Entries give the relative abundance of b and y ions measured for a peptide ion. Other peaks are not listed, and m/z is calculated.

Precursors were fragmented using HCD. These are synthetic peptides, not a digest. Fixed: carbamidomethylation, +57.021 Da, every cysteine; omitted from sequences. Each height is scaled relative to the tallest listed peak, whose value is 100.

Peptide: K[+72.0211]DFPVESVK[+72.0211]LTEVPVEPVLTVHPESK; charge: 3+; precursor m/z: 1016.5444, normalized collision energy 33
[1760.943, 3.0] [y16],
[1659.895, 4.0] [y15],
[1530.853, 7.3] [y14],
[1431.784, 100.0] [y13],
[1388.731, 2.6] [b11],
[1334.731, 9.0] [y12],
[1287.683, 5.8] [b10],
[1235.663, 16.0] [y11],
[1174.599, 16.8] [b9],
[1106.620, 61.8] [y10],
[1009.568, 4.5] [y9],
[974.483, 26.3] [b8],
[910.499, 17.0] [y8],
[875.415, 6.0] [b7],
[797.415, 19.8] [y7],
[788.383, 13.2] [b6],
[765.930, 2.2] [y14++],
[716.396, 12.2] [y13++],
[696.367, 7.5] [y6],
[694.869, 3.7] [b11++],
[659.340, 12.7] [b5],
[618.335, 2.6] [y11++],
[597.299, 32.0] [y5],
[587.803, 14.4] [b9++],
[560.271, 4.0] [b4],
[553.814, 7.0] [y10++],
[463.219, 56.7] [b3],
[460.240, 36.0] [y4],
[455.753, 1.5] [y8++],
[363.187, 3.6] [y3],
[316.150, 42.1] [b2],
[234.145, 8.0] [y2],
[147.113, 2.8] [y1]

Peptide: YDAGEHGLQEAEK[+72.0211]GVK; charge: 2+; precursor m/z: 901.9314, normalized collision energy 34
[1300.544, 40.6] [b12],
[1267.664, 41.8] [y11],
[1171.501, 24.9] [b11],
[1130.605, 100.0] [y10],
[1100.464, 18.1] [b10],
[1073.584, 10.4] [y9],
[971.422, 31.2] [b9],
[960.500, 25.0] [y8],
[843.363, 22.3] [b8],
[832.441, 20.3] [y7],
[762.886, 47.4] [y14++],
[730.279, 21.2] [b7],
[727.368, 12.8] [y13++],
[703.398, 37.2] [y6],
[673.258, 32.2] [b6],
[634.336, 88.4] [y11++],
[632.361, 15.3] [y5],
[536.199, 11.3] [b5],
[503.319, 60.1] [y4],
[303.203, 47.1] [y3],
[279.098, 28.4] [b2],
[246.181, 18.8] [y2],
[147.113, 50.0] [y1]

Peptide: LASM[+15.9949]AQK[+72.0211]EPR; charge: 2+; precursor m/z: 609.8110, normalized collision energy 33
[1105.531, 7.6] [y9],
[1034.494, 34.0] [y8],
[947.461, 14.4] [y7],
[947.450, 14.4] [b8],
[800.426, 100.0] [y6],
[729.389, 49.0] [y5],
[618.292, 2.5] [b6],
[601.330, 42.7] [y4],
[553.269, 3.2] [y9++],
[517.750, 6.7] [y8++],
[490.233, 3.1] [b5],
[474.234, 8.0] [y7++],
[474.229, 8.0] [b8++],
[419.196, 3.6] [b4],
[401.214, 23.4] [y3],
[400.717, 1.5] [y6++],
[365.198, 2.1] [y5++],
[272.172, 65.7] [y2],
[185.128, 25.3] [b2],
[175.119, 13.8] [y1]